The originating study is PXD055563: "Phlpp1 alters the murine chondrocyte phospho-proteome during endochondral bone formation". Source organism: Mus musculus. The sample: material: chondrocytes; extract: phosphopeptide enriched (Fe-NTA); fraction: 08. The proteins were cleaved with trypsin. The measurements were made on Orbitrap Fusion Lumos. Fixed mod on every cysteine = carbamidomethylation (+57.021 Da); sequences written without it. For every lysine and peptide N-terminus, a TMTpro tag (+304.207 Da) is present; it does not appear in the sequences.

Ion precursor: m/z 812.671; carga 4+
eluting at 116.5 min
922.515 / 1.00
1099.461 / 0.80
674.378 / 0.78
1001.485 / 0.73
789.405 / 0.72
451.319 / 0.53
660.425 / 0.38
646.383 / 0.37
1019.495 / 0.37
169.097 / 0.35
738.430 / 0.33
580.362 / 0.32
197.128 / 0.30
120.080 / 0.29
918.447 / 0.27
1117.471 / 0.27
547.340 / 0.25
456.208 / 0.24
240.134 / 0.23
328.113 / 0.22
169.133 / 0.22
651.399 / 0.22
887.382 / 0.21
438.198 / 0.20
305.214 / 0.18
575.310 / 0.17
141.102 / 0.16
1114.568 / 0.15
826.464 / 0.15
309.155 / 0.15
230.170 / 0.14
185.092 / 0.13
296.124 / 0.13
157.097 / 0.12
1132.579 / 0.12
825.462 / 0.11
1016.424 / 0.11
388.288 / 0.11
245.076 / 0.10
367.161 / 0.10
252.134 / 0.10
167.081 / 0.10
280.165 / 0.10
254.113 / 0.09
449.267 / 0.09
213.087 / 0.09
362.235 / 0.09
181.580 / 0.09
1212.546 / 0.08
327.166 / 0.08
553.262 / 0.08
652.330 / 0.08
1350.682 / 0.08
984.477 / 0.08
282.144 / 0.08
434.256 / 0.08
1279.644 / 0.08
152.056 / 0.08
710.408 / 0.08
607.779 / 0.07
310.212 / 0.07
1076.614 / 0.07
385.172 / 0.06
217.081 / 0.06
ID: GSGS(ph)VDETLFALPAASEPVIPSSAEK
Est. probability: 0.95
PTMs: phosphorylation on S4 | Molecular formula: C128[13C]14H230N29[15N]4O50P | Backbone bonds with an ion: 11 of 25 | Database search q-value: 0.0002 | Protein match: Reticulon-4 (Rtn4, Q99P72) | Taxon: Mus musculus | Order taken from the database: G3-D6, L9-I20
What each peak is: y6 (922.515); b8-H2O (1099.461); b5-H3PO4 (674.378); b6-H3PO4 (789.405); y1 (451.319); b8-H3PO4 (1019.495); internal-PA (169.097); y4 (738.430); y2 (580.362); internal-PV (197.128); immonium F (120.080); b7-H3PO4 (918.447); b8 (1117.471); internal-PAASE (456.208); internal-PAA (240.134); internal-PV-CO (169.133); y3 (651.399); b6 (887.382); intact tag (305.214); b4-H3PO4 (575.310); internal-PA-CO (141.102); internal-PS (185.092); internal-PS-CO (157.097); b9-H3PO4 (1132.579); y5 (825.462); b7 (1016.424); internal-DE (245.076); internal-PS-H2O (167.081); b2 (449.267); b1 (362.235); b9-H2O (1212.546); internal-PAAS (327.166); internal-PAASEP (553.262); b11-H3PO4 (1350.682); b10-H3PO4 (1279.644); internal-PVI (310.212); internal-ASEP (385.172); internal-SE (217.081)